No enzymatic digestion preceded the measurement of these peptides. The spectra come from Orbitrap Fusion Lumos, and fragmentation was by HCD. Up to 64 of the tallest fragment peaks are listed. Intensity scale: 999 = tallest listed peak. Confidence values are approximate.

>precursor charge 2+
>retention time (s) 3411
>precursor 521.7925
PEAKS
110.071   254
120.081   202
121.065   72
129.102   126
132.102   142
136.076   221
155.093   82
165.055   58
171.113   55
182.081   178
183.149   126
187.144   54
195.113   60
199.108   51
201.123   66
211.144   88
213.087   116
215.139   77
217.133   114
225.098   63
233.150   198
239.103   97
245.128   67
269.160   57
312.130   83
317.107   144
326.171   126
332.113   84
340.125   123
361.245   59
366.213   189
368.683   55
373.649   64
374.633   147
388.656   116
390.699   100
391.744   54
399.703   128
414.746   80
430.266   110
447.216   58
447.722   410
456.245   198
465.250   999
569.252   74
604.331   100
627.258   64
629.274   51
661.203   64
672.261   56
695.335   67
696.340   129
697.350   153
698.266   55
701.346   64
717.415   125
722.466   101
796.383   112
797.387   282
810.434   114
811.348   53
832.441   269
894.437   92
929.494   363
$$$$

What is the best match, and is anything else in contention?
LPDLNEKTL (0.99)

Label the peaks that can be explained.
132.10 [y1], 183.15 [a2], 211.14 [b2], 215.14 [y2-H2O], 233.15 [y2], 326.17 [b3], 361.25 [y3], 456.25 [b8(2+)], 465.25 [y8(2+)], 569.25 [int(PDLNE)], 604.33 [y5], 697.35 [int(PDLNEK)], 717.42 [y6], 810.43 [b7], 832.44 [y7], 929.49 [y8]

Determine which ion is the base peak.
The ion y8(2+) gives the peak at m/z 465.250; it corresponds to the last 8 residues (PDLNEKTL), charge 2+.